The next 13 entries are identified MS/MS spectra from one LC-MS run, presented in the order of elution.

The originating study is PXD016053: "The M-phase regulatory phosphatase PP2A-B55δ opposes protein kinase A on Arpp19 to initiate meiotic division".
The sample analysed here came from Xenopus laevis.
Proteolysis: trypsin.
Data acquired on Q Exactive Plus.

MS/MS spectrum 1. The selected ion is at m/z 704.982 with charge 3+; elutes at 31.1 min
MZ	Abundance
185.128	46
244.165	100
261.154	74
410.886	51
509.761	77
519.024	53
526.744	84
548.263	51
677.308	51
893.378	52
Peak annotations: 261.154 y2, 548.263 y5, 677.308 y6, 893.378 y8, 185.128 b2
Proposed sequence: IATSNQGSAVCSTSEEASENK
Confidence: 90%
Could also be: n/a
Modifications: none; Chemical formula: C82H137N25O38S; Theoretical neutral mass: 2111.9277 Da

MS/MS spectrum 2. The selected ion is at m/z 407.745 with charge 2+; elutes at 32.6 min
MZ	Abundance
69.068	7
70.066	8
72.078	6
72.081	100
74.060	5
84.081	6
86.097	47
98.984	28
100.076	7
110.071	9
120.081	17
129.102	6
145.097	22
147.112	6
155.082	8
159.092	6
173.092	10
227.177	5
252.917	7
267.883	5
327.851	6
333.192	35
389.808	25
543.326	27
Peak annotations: 147.112 y1, 333.192 y2, 543.326 y4, 173.092 b2, 129.102 y1-H2O, 155.082 b2-H2O, 145.097 a2, 70.066 immonium P, 72.081 immonium V, 74.060 immonium T, 84.081 immonium K-NH3, 86.097 immonium L/I, 159.092 immonium W
Proposed sequence: ATVPIWK
Confidence: 90%
Could also be: n/a
Modifications: none; Chemical formula: C40H63N9O9; Theoretical neutral mass: 813.4749 Da

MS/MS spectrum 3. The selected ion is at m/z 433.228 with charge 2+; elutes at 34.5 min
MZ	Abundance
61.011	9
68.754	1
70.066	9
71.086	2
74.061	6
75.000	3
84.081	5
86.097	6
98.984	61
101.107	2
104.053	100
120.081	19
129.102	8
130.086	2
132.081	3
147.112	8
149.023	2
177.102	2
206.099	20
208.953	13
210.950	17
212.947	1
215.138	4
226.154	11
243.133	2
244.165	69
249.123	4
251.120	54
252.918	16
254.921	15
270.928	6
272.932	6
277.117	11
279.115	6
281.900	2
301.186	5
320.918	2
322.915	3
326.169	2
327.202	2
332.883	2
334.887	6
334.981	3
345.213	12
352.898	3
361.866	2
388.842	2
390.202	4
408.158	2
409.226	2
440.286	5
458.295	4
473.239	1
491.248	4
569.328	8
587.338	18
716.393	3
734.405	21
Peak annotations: 147.112 y1, 244.165 y2, 345.213 y3, 458.295 y4, 587.338 y5, 734.405 y6, 279.115 b2, 408.158 b3, 129.102 y1-H2O, 130.086 y1-NH3, 226.154 y2-H2O, 327.202 y3-H2O, 440.286 y4-H2O, 569.328 y5-H2O, 716.393 y6-H2O, 251.120 a2, 215.138 int LT, 243.133 int EL, 249.123 int FE-CO, 277.117 int FE, 390.202 int FEL, 491.248 int FELT, 70.066 immonium P, 74.061 immonium T, 84.081 immonium K-NH3, 86.097 immonium L/I, 101.107 immonium K, 104.053 immonium M, 120.081 immonium F
Proposed sequence: MFELTPK
Confidence: 99%
Could also be: n/a
Modifications: none; Chemical formula: C40H64N8O11S; Theoretical neutral mass: 864.4415 Da; From protein: Cysteine protease ATG4A (atg4a, Q6GPU1)

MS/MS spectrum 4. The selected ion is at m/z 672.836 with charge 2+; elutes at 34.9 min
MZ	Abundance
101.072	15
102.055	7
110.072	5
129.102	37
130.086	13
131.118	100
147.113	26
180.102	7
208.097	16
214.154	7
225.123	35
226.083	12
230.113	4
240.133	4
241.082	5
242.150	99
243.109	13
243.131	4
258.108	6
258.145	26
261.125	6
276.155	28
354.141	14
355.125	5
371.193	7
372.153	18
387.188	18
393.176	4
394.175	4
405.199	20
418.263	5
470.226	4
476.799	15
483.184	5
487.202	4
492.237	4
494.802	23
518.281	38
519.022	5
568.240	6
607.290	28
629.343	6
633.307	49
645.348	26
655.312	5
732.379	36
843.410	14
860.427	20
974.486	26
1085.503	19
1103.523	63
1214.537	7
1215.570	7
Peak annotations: 147.113 y1, 276.155 y2, 405.199 y3, 518.281 y4, 633.307 y5, 732.379 y6, 860.427 y7, 974.486 y8, 1103.523 y9, 242.150 b2, 371.193 b3, 129.102 y1-H2O, 130.086 y1-NH3, 258.145 y2-H2O, 387.188 y3-H2O, 843.410 y7-NH3, 1085.503 y9-H2O, 607.290 y10-H2O^2, 225.123 b2-NH3, 214.154 a2, 230.113 int QE-CO, 243.109 int NQ, 258.108 int QE, 354.141 int QEN-H2O, 372.153 int QEN, 487.202 int DLEE, 101.072 immonium Q, 102.055 immonium E
Proposed sequence: LQENQVDLEEK
Confidence: 99%
Could also be: n/a
Modifications: none; Chemical formula: C56H93N15O23; Theoretical neutral mass: 1343.6569 Da

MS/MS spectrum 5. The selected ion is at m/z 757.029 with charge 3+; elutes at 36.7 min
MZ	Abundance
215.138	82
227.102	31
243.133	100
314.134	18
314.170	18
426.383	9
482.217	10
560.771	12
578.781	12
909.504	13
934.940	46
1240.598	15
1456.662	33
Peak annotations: 909.504 y8, 1240.598 y11, 934.940 y17^2, 243.133 b2, 314.170 b3, 215.138 a2, 227.102 int PE, 314.134 int SPE
Proposed sequence: LEASPESVSEDDTGTFESLKK
Confidence: 90%
Could also be: n/a
Modifications: none; Chemical formula: C96H153N23O40; Theoretical neutral mass: 2268.0645 Da; From protein: Biotin--protein ligase (hlcs.L, A0A1L8HCG6)

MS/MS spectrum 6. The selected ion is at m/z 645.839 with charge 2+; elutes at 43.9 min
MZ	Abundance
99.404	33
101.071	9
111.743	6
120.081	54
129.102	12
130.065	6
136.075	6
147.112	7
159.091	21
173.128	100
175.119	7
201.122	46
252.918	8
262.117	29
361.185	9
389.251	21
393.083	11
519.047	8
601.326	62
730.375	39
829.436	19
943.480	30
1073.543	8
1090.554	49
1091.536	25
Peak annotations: 175.119 y1, 389.251 y3, 601.326 y5, 730.375 y6, 829.436 y7, 943.480 y8, 1090.554 y9, 201.122 b2, 1073.543 y9-NH3, 173.128 a2, 262.117 int FN, 361.185 int VFN, 120.081 immonium F
Proposed sequence: TVFNVEPDLTR
Confidence: 99%
Could also be: n/a
Modifications: none; Chemical formula: C57H91N15O19; Theoretical neutral mass: 1289.6616 Da

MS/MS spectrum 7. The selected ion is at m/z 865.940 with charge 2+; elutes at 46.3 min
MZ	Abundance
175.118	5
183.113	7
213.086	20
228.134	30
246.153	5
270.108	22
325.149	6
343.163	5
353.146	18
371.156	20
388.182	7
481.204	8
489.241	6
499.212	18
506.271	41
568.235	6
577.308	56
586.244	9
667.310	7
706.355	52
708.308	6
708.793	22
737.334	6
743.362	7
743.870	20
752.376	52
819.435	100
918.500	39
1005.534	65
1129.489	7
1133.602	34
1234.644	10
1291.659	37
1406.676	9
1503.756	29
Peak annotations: 175.118 y1, 246.153 y2, 506.271 y4, 577.308 y5, 706.355 y6, 819.435 y7, 918.500 y8, 1005.534 y9, 1133.602 y10, 1234.644 y11, 1291.659 y12, 1406.676 y13, 1503.756 y14, 752.376 y14^2, 228.134 b2, 489.241 y4-NH3, 743.362 y14-H2O^2, 743.870 y14-NH3^2, 213.086 int PD, 270.108 int PDG, 371.156 int PDGT, 499.212 int PDGTQ, 586.244 int PDGTQS
Proposed sequence: INPDGTQSVIEAPYAR
Confidence: 99%
Could also be: n/a
Modifications: none; Chemical formula: C75H119N21O26; Theoretical neutral mass: 1729.8635 Da; From protein: Canopy FGF signaling regulator 2 S homeolog precursor (cnpy2.S, Q6GPD6)

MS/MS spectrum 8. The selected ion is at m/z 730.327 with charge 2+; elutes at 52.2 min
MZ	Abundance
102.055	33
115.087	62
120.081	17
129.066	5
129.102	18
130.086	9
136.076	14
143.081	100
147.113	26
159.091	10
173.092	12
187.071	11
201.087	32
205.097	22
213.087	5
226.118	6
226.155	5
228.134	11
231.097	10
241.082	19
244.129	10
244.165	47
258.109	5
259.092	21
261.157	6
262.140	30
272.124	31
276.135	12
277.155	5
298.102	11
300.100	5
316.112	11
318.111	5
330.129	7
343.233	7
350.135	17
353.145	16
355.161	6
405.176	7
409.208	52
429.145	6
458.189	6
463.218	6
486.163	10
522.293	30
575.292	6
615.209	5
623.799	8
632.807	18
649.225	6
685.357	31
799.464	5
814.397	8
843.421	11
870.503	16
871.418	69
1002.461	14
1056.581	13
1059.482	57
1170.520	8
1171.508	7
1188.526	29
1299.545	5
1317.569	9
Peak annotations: 147.113 y1, 262.140 y2, 409.208 y3, 522.293 y4, 685.357 y5, 814.397 y6, 871.418 y7, 1002.461 y8, 1059.482 y9, 1188.526 y10, 1317.569 y11, 143.081 b2, 272.124 b3, 458.189 b5, 129.102 y1-H2O, 130.086 y1-NH3, 1170.520 y10-H2O, 1171.508 y10-NH3, 1299.545 y11-H2O, 115.087 a2, 244.129 a3, 173.092 int AE-CO, 187.071 int EG, 201.087 int AE, 231.097 int EE-CO, 241.082 int EE-H2O, 259.092 int EE, 277.155 int YL, 298.102 int EEG-H2O, 300.100 int EGM-H2O, 316.112 int EEG, 318.111 int EGM, 330.129 int AEE, 350.135 int GEY, 463.218 int GEYL, 102.055 immonium E, 120.081 immonium F, 136.076 immonium Y
Proposed sequence: AAEEGMGEYLFDK
Confidence: 99%
Could also be: n/a
Modifications: none; Chemical formula: C64H94N14O23S; Theoretical neutral mass: 1458.6337 Da
Probably co-isolated: FGAEWAQNTIVPK (2+), giving 205.097 b2, 244.165 y2, 276.135 b3, 343.233 y3, 405.176 b4, 799.464 y7, 870.503 y8, 1056.581 y9

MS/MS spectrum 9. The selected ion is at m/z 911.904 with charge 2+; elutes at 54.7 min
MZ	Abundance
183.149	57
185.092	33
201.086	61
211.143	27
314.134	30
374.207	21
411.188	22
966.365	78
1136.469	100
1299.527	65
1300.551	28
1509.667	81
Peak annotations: 966.365 y8, 1136.469 y10, 1299.527 y11, 1509.667 y13, 185.092 b2, 314.134 b3, 411.188 b4, 183.149 int PI-CO, 201.086 int AE, 211.143 int PI, 374.207 int PIY
Proposed sequence: (ac)-AAEPIYGLSEDDEESR
Confidence: 90%
Could also be: n/a
Modifications: acetylation on the N-terminus; Chemical formula: C76H115N19O33; Theoretical neutral mass: 1821.7905 Da

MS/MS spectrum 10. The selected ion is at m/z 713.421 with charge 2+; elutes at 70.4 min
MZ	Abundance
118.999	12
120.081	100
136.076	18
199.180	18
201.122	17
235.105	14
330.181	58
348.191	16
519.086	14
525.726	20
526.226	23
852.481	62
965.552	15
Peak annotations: 852.481 y8, 965.552 y9, 201.122 b2, 348.191 b3, 330.181 b3-H2O, 120.081 immonium F, 136.076 immonium Y
Proposed sequence: LSFLISGAYTLLK
Confidence: 90%
Could also be: n/a
Modifications: none; Chemical formula: C69H112N14O18; Theoretical neutral mass: 1424.8279 Da

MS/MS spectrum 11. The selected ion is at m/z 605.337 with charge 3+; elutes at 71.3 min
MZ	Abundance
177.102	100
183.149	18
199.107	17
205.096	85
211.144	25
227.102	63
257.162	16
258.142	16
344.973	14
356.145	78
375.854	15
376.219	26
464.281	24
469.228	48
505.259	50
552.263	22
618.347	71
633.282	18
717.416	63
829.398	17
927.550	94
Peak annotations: 376.219 y3, 505.259 y4, 618.347 y5, 717.416 y6, 927.550 y8, 464.281 y8^2, 205.096 b2, 257.162 y2-H2O, 258.142 y2-NH3, 177.102 a2, 183.149 int LP-CO, 199.107 int TP, 211.144 int LP, 227.102 int PE, 356.145 int PEE, 469.228 int LPEE
Proposed sequence: GFLPEELTPLVLETQK
Confidence: 90%
Could also be: n/a
Modifications: none; Chemical formula: C84H136N18O26; Theoretical neutral mass: 1812.9873 Da; From protein: Electron transfer flavoprotein subunit alpha (etfa.S, Q4QR22)

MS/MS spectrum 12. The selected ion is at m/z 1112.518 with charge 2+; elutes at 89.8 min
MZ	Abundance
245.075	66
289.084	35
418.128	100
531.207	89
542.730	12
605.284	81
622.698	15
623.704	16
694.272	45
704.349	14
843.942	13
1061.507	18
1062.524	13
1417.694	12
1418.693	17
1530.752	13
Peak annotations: 605.284 y5, 704.349 y6, 1061.507 y9, 1417.694 y12, 1530.752 y13, 289.084 b2, 418.128 b3, 531.207 b4, 694.272 b5, 245.075 int DE, 1418.693 y12 isotope
Proposed sequence: (ac)-MDELYLENIDELVTDQNK
Confidence: 90%
Could also be: n/a
Modifications: acetylation on the N-terminus; Chemical formula: C95H150N22O37S; Theoretical neutral mass: 2223.0253 Da

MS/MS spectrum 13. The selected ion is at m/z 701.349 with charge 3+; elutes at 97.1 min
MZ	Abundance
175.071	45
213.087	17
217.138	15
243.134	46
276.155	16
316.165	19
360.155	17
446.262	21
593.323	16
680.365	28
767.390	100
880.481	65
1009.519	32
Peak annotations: 276.155 y2, 446.262 y4, 593.323 y5, 680.365 y6, 767.390 y7, 880.481 y8, 1009.519 y9, 175.071 a2, 213.087 int PD, 243.134 int LE, 360.155 int PDF
Proposed sequence: DSPDFAAYLLELSSFGLEK
Confidence: 90%
Could also be: n/a
Modifications: none; Chemical formula: C97H144N20O32; Theoretical neutral mass: 2101.0256 Da; From protein: Conserved oligomeric Golgi complex subunit 8 (cog8.L, A0A1L8GKV1)